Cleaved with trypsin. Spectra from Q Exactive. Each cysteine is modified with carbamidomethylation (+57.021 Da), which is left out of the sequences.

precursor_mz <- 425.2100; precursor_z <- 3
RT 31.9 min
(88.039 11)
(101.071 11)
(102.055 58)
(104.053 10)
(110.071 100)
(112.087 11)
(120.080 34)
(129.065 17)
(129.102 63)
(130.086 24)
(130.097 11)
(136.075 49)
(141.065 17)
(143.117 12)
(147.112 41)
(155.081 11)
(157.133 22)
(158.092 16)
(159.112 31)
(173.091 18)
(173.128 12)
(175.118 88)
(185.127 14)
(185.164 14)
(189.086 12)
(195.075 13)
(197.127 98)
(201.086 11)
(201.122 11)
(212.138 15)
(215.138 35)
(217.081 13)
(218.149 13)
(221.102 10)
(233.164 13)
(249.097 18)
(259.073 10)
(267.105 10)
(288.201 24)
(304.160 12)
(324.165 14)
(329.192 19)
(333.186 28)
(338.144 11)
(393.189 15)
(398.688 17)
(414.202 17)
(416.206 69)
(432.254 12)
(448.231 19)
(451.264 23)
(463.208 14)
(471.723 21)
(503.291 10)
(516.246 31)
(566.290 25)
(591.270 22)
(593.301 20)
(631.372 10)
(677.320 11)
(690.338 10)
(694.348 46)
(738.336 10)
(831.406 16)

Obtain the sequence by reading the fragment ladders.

The neutral mass calculated from the precursor m/z 425.2100 and charge 3+ is 1272.608 Da.

Start at 19.018 (water plus a proton) and follow the y series from the C-terminus:
y1 175.118: +156.100 = R
y2 288.201: +113.083 = L/I
y3 451.264: +163.063 = Y
y4 566.290: +115.026 = D
y5 694.348: +128.058 = Q
y6 831.406: +137.058 = H
From the final y ion to the full peptide (MH+): 442.21 = residues not identified by this step

The steps fix {442.21}HQDYLR, where a mass stands for residues that they leave open. Mass does not tell L from I, so L stands for either.

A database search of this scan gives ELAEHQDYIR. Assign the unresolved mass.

442.21 = ELAE (calculated 442.206)
Peptide mass: 1272.610 Da (calculated).

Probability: 99%
Annotated peaks: 88.039 immonium D, 101.071 immonium Q, 102.055 a1, 110.071 immonium H, 112.087 immonium R-NH3, 136.075 immonium Y, 157.133 internal LA-CO, 158.092 y1-NH3, 173.091 internal AE-CO, 175.118 y1, 185.127 internal LA, 201.086 internal AE, 215.138 a2, 249.097 internal EH-H2O, 267.105 internal EH, 288.201 y2, 338.144 internal AEH, 416.206 y6 2+, 451.264 y3, 471.723 y7-H2O 2+, 516.246 y8 2+, 566.290 y4, 677.320 y5-NH3, 694.348 y5, 831.406 y6